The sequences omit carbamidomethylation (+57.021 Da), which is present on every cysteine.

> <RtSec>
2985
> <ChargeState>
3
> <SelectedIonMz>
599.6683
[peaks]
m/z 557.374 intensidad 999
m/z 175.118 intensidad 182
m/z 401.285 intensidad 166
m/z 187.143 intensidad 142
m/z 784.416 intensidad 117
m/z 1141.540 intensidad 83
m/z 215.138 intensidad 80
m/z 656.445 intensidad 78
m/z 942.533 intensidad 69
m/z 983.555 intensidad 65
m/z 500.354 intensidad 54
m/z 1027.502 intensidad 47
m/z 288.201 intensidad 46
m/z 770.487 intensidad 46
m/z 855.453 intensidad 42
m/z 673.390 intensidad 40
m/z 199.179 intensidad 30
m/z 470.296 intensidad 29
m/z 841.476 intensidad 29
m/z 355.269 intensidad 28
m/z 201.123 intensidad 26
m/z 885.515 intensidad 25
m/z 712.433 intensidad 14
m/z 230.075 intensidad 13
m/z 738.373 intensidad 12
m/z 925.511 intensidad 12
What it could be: {"KLLDEGQAGDNVGVLLR": "99%"}
Modified residues: none
Chemical formula: C77H133N23O26
Mass error: +2.1 ppm
Share of listed intensity explained: 82%
Bonds covered: 12 of 16
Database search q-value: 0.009
Fragment matches: 175.118 y1; 230.075 internal DN; 288.201 y2; 355.269 b3; 401.285 y3; 470.296 b4; 500.354 y4; 557.374 y5; 656.445 y6; 770.487 y7; 784.416 b7; 855.453 b8; 885.515 y8; 925.511 y9-NH3; 942.533 y9; 1027.502 b10; 1141.540 b11

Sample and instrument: The peptides come from proteins digested with trypsin. The data come from Q Exactive.